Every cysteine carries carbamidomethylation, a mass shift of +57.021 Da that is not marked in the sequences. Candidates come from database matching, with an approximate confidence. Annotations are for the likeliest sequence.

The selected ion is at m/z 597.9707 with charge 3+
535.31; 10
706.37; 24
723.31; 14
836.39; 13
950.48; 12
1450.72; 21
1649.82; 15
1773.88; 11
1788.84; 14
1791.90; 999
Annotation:
| m/z | ion |
|---|---|
| 706.37 | y7 |
| 535.31 | y10++ +IIH |
| 1450.72 | y13 +HED |
| 1649.82 | y15 +QA |
| 723.31 | b7 |
| 836.39 | b8 +I |
| 1791.90 | prec |
Shortlist:
* AAQAHEDIIHGSGK(+72.02)TGK, 35%
* something else, 65%
Neutral mass: 1790.890 Da

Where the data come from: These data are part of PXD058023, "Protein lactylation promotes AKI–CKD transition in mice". organism=Mus musculus. Conditions of this sample: material: kidney. Proteolytic enzyme: trypsin. Instrument = timsTOF Pro. Processing: isotope clusters collapsed and converted to charge 1; other peaks left as measured.